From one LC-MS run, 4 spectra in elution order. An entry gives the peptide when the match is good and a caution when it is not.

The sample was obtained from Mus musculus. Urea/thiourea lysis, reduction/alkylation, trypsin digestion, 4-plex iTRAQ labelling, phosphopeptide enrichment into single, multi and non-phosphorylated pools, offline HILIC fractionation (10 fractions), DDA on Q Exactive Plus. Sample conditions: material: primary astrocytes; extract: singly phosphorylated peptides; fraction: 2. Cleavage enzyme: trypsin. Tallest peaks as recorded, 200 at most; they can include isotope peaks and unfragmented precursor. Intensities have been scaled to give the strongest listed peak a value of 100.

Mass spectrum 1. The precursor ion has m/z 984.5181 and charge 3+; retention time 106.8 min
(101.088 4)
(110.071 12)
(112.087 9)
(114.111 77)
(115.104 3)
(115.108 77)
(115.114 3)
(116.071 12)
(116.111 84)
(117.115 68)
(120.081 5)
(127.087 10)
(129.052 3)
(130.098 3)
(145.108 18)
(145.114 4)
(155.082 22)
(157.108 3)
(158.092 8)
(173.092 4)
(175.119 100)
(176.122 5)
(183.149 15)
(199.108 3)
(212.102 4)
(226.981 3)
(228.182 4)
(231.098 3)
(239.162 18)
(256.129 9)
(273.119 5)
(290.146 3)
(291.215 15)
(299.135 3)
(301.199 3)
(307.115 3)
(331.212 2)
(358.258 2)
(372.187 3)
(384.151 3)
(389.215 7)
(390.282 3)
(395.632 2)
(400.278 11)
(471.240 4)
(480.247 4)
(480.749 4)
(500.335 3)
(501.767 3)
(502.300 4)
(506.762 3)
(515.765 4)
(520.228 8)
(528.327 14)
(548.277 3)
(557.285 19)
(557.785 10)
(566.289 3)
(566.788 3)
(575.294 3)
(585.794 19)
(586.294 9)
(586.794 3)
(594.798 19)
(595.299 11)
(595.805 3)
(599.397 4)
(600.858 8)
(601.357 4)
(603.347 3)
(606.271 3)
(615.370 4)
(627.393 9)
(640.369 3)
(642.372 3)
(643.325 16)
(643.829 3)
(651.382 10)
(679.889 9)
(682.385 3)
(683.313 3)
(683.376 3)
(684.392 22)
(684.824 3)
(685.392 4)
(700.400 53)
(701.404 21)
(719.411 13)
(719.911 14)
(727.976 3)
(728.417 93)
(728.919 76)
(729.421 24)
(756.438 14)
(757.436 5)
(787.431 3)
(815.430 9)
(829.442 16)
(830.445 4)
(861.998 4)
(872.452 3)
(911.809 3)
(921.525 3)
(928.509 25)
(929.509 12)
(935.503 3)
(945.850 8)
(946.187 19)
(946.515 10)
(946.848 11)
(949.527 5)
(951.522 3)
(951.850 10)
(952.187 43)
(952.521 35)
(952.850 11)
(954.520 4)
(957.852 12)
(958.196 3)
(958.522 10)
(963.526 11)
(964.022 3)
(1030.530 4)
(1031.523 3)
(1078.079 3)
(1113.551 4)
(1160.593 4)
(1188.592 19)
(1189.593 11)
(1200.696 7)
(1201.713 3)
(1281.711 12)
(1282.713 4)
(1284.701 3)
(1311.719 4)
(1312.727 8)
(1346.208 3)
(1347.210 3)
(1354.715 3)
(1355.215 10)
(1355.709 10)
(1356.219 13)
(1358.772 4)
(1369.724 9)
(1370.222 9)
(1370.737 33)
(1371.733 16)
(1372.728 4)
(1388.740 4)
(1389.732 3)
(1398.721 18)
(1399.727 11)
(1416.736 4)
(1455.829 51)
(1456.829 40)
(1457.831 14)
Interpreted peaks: y1 +R 175.119, y2 +D 290.146, y3 +V 389.215, y4 +L 502.300, y5 +T 603.347, y6 +P 700.400, y7 +E 829.442, y8 +V 928.509, y9(2+) +K[iTRAQ4plex] 600.858, y10(2+) +T 651.382, y11 +G 1358.772, y11(2+) 679.889, y12 +P 1455.829, y12(2+) 728.417, y15(2+) +GPL 861.998, b2 +[iTRAQ4plex]-VR 400.278, b4 +TN 615.370, y1-H2O 157.108, y1-NH3 158.092, y2-NH3 273.119, y3-NH3 372.187, y6-H2O 682.385, y6-NH3 683.376, y10-H2O(2+) 642.372, y12-H2O(2+) 719.411, y12-NH3(2+) 719.911, b5-H3PO4 684.392, b6-H3PO4 815.430, b7-H3PO4 872.452, b8-H3PO4(2+) 480.247, b8-H2O(2+) 520.228, b9-H3PO4 1030.530, b9-H3PO4(2+) 515.765, b10-H3PO4(2+) 566.289, b10-H2O(2+) 606.271, b11-H3PO4 1188.592, b11-H3PO4(2+) 594.798, b12-H3PO4(2+) 643.325, b12-H2O(2+) 683.313, b13-H3PO4 1398.721, b17-H3PO4(2+) 963.526, precursor-H3PO4(3+) 951.850, internal GP-CO 127.087, internal GP 155.082, internal AT 173.092, internal PT 199.108, internal TGP 256.129, internal PGTK[iTRAQ4plex] 528.327, internal PGTK[iTRAQ4plex]V 627.393, internal PGTK[iTRAQ4plex]VE 756.438, imm. R-NH3 112.087, intact tag 145.108, reporter ion 114.111, reporter ion 115.104, reporter ion 115.108, reporter ion 115.114, reporter ion 116.111, reporter ion 117.115, y1 13C 176.122, b8-H3PO4(2+) 13C 480.749, b10-H3PO4(2+) 13C 566.788, b11-H3PO4(2+) 13C 595.299, b11-H3PO4(2+) 13C2 595.805, y9(2+) 13C 601.357, b12-H3PO4(2+) 13C 643.829, b5-H3PO4 13C 685.392, y6 13C 701.404, y12(2+) 13C 728.919, y12(2+) 13C2 729.421, internal PGTK[iTRAQ4plex]VE 13C 757.436, y7 13C 830.445, y8 13C 929.509, b17-H3PO4(2+) 13C 964.022, b11-H3PO4 13C 1189.593, b13-H3PO4 13C 1399.727, y12 13C 1456.829, y12 13C2 1457.831
Best candidate: [iTRAQ4plex]-VRTNS[Phospho]MGSATGPLPGTK[iTRAQ4plex]VEPTLVDR (prob. 80%); else [iTRAQ4plex]-VRTNSMGS[Phospho]ATGPLPGTK[iTRAQ4plex]VEPTLVDR (prob. 20%)
Measured neutral mass: 2950.532 Da

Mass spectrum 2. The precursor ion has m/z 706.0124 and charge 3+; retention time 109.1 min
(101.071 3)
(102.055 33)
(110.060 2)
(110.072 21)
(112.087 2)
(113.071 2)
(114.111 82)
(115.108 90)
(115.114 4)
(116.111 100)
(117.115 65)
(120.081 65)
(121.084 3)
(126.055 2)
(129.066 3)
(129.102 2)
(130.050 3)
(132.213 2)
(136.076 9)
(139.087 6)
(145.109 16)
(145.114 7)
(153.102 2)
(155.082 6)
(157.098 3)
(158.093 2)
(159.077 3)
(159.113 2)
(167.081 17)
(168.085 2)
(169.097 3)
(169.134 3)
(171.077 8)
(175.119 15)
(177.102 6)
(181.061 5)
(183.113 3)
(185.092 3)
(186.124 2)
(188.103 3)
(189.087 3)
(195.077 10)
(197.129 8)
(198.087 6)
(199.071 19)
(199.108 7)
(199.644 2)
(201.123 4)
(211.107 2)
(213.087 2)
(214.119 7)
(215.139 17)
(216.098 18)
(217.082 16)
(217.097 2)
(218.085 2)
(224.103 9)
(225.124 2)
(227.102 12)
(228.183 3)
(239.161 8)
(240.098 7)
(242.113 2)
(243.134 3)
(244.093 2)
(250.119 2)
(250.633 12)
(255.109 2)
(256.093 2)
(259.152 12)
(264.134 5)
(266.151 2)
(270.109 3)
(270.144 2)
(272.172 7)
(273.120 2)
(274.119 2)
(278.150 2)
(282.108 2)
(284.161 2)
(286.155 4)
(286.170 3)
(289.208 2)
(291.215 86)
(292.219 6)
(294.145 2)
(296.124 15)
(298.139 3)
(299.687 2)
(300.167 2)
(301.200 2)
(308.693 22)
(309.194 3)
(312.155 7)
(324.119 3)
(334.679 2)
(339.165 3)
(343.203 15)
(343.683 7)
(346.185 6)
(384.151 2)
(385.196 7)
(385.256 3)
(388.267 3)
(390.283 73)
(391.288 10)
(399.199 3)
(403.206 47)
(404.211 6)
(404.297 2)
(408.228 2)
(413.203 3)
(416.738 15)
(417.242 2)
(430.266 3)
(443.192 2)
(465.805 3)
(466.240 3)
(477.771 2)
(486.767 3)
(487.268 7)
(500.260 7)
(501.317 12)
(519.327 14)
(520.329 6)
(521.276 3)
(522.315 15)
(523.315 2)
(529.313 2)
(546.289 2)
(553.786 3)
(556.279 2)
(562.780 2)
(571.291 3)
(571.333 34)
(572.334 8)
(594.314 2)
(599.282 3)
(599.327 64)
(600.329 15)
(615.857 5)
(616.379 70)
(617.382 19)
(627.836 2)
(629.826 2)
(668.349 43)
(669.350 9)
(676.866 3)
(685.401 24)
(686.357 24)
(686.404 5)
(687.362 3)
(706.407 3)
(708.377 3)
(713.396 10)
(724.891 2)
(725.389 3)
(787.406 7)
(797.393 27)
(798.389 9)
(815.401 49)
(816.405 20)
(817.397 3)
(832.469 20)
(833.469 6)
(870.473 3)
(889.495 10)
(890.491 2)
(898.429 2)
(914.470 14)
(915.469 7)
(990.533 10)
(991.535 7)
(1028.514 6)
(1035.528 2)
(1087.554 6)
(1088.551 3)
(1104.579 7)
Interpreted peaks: y1 +K[iTRAQ4plex] 291.215, y2 +V 390.283, y3 +E 519.327, y4 +P 616.379, y4(2+) 308.693, b1 +[iTRAQ4plex]-N 259.152, b2 +S 346.185, b3 +G 403.206, b4 +P 500.260, b5 +V 599.327, b6 +S 686.357, b7 +E 815.401, b8 +V 914.470, b9 +N 1028.514, y3-H2O 501.317, y4-H2O(2+) 299.687, y5-H3PO4 685.401, y5-H3PO4(2+) 343.203, y6-H3PO4 832.469, y6-H3PO4(2+) 416.738, y7-H3PO4 889.495, y8-H3PO4 990.533, y9-H3PO4 1104.579, b3-H2O 385.196, b6-H2O 668.349, b7-H2O 797.393, a5 571.333, a7 787.406, internal GP 155.082, internal TG 159.077, internal PV-CO 169.134, internal VN-CO 186.124, internal NT-CO 188.103, internal SE-CO 189.087, internal PV 197.129, internal NT-H2O 198.087, internal SE-H2O 199.071, internal PE-CO 199.108, internal VN 214.119, internal NT 216.098, internal SE 217.082, internal SGP-H2O 224.103, internal PE 227.102, internal SGP 242.113, internal NTG-H2O 255.109, internal PVS-H2O 266.151, internal NTG 273.120, internal PVS 284.161, internal PVSE 413.203, imm. E 102.055, imm. F 120.081, intact tag 145.109, reporter ion 114.111, reporter ion 115.108, reporter ion 115.114, reporter ion 116.111, reporter ion 117.115, imm. F 13C 121.084, internal SE 13C 218.085, y1 13C 292.219, y4(2+) 13C 309.194, y2 13C 391.288, b3 13C 404.211, y6-H3PO4(2+) 13C 417.242, y3 13C 520.329, a5 13C 572.334, b5 13C 600.329, y4 13C 617.382, b6-H2O 13C 669.350, y5-H3PO4 13C 686.404, b6 13C 687.362, b7 13C 816.405, y6-H3PO4 13C 833.469, y7-H3PO4 13C 890.491, b8 13C 915.469, y8-H3PO4 13C 991.535
Best candidate: [iTRAQ4plex]-NSGPVSEVNTGFS[Phospho]PEVK[iTRAQ4plex] (prob. 99%)
Bond coverage: 13 of 16 | Source protein: Serine/arginine repetitive matrix protein 2 (Srrm2, Q8BTI8) | Measured neutral mass: 2115.015 Da

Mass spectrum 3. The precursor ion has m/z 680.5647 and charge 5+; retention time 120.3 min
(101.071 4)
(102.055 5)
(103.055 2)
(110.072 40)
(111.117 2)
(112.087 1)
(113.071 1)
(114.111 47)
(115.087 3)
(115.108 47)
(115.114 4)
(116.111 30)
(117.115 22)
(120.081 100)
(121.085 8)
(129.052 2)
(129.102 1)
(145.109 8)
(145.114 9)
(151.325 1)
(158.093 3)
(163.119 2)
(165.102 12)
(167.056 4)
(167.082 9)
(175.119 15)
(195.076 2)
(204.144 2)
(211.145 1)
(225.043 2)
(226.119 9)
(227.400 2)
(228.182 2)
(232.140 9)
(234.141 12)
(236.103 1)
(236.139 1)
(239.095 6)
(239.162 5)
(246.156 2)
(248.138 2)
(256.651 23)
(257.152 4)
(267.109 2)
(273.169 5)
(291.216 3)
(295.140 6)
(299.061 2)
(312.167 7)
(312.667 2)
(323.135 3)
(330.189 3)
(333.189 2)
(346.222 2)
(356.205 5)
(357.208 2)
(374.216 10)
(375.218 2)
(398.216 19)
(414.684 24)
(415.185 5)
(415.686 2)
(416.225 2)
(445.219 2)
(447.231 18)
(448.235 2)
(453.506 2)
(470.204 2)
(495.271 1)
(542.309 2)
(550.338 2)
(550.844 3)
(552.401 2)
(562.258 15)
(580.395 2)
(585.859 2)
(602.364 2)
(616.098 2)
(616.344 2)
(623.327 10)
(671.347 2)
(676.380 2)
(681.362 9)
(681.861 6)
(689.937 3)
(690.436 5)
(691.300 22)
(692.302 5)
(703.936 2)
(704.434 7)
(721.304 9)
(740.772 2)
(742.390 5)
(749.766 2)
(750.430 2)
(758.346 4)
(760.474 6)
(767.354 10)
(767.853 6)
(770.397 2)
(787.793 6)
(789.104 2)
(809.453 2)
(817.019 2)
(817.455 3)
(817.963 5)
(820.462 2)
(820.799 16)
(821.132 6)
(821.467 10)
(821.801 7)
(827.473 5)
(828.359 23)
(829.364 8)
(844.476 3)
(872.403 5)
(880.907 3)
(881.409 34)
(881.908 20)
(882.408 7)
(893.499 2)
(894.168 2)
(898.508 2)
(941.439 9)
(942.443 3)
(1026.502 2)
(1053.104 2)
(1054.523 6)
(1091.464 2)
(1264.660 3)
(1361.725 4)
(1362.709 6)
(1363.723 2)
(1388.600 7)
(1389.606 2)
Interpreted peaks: y1 +R 175.119, y2 +A 246.156, y3 +S 333.189, y4 +N 447.231, y5 +D 562.258, y6 +E 691.300, y7 +H 828.359, y7(2+) 414.684, y8 +I 941.439, y9 +L 1054.523, y11 +PL 1264.660, y12 +P 1361.725, y13(2+) +K[iTRAQ4plex] 817.455, y19(3+) 820.799, y20(3+) +A 844.476, y21(3+) +F 893.499, b1 +[iTRAQ4plex]-S 232.140, b5 721.304, y1-NH3 158.093, b3-H3PO4 398.216, b4-H3PO4 495.271, b5-H3PO4 623.327, b6-H3PO4 770.397, a1 204.144, internal PL 211.145, internal PQ 226.119, internal HE 267.109, internal K[iTRAQ4plex]PPL 580.395, internal K[iTRAQ4plex]LTD 602.364, internal PQK[iTRAQ4plex]LTD 827.473, imm. Q 101.071, imm. E 102.055, imm. H 110.072, imm. R-NH3 112.087, imm. F 120.081, intact tag 145.109, reporter ion 114.111, reporter ion 115.108, reporter ion 115.114, reporter ion 116.111, reporter ion 117.115, imm. F 13C 121.085, y7(2+) 13C 415.185, y7(2+) 13C2 415.686, y4 13C 448.235, y6 13C 692.302, y13(2+) 13C 817.963, y19(3+) 13C 821.132, y19(3+) 13C2 821.467, y19(3+) 13C3 821.801, y7 13C 829.364, y8 13C 942.443
Best candidate: [iTRAQ4plex]-SPS[Phospho]PQFAPQK[iTRAQ4plex]LTDK[iTRAQ4plex]PPLLIHEDNSAR (prob. 98%)
Bond coverage: 16 of 25 | Source protein: Protein Shroom2 (Shroom2, A2ALU4) | Measured neutral mass: 3397.787 Da

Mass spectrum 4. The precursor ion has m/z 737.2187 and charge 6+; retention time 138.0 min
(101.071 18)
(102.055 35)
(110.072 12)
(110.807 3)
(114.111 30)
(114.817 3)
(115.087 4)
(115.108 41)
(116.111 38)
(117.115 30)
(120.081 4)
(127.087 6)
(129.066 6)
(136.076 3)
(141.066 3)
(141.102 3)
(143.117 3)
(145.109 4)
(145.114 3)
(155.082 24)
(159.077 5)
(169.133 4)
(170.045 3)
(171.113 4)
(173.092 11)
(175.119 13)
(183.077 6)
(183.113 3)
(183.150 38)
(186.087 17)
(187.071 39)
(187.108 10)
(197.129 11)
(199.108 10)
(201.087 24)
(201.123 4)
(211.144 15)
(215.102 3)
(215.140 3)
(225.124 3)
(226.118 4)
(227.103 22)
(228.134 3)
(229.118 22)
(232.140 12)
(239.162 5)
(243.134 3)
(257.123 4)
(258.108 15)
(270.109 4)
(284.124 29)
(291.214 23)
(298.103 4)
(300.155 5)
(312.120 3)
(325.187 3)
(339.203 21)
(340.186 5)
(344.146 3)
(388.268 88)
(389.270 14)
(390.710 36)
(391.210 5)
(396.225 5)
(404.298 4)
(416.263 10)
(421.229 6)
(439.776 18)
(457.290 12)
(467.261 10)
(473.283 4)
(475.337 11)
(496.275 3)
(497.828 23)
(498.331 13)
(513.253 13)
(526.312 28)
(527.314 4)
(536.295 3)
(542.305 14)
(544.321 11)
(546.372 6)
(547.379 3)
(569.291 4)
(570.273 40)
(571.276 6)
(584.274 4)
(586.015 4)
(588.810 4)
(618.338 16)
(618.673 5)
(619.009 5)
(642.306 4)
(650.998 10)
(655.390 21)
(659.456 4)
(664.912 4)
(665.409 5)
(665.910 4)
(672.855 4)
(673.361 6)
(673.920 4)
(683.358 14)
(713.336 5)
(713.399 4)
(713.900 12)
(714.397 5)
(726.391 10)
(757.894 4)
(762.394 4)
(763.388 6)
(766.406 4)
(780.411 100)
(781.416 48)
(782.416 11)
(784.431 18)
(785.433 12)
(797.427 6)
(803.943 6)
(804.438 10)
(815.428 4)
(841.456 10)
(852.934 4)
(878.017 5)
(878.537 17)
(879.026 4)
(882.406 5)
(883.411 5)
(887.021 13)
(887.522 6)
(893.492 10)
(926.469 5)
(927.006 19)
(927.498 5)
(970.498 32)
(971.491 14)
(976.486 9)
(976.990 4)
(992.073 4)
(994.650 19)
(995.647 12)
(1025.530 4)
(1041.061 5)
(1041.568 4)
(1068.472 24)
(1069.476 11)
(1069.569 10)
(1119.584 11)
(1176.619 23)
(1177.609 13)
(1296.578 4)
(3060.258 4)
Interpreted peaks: y1 +R 175.119, y2 +G 232.140, y5 +GSH 513.253, y6 +G 570.273, y7 +L 683.358, y8 +P 780.411, y8(2+) 390.710, y9 +L 893.492, y11 +PE 1119.584, y12 +G 1176.619, y12(2+) 588.810, y16(2+) 766.406, b14(3+) 650.998, b15(2+) +V 1025.530, y8-H2O 762.394, y8-NH3 763.388, y16-NH3(2+) 757.894, b6-H3PO4 994.650, b6-H3PO4(2+) 497.828, b10-H3PO4(2+) 713.900, b12-H2O(2+) 852.934, b14-H3PO4(2+) 927.006, b16-H3PO4(2+) 1041.061, internal GAG 186.087, internal GAV 228.134, internal QGA 257.123, internal AGE 258.108, internal GPE 284.124, internal ELG 300.155, internal AVGP 325.187, internal PLQ 339.203, internal PEL 340.186, internal DVE 344.146, internal PLQG 396.225, internal PLQGA 467.261, imm. Q 101.071, imm. E 102.055, imm. H 110.072, intact tag 145.109, reporter ion 114.111, reporter ion 115.108, reporter ion 116.111, reporter ion 117.115, y8(2+) 13C 391.210, b6-H3PO4(2+) 13C 498.331, y6 13C 571.276, b10-H3PO4(2+) 13C 714.397, y8 13C 781.416, y8 13C2 782.416, b6-H3PO4 13C 995.647, b16-H3PO4(2+) 13C 1041.568
Best candidate: [iTRAQ4plex]-RK[iTRAQ4plex]PRVS[Phospho]PPAS[Phospho]PTLDVELGAGEAPLQGAVGPELPLGGSHGR (prob. 85%); else [iTRAQ4plex]-RK[iTRAQ4plex]PRVS[Phospho]PPASPT[Phospho]LDVELGAGEAPLQGAVGPELPLGGSHGR (prob. 5%)
Bond coverage: 12 of 39 | Source protein: E3 ubiquitin-protein ligase SH3RF1 (Sh3rf1, Q69ZI1) | Measured neutral mass: 4417.269 Da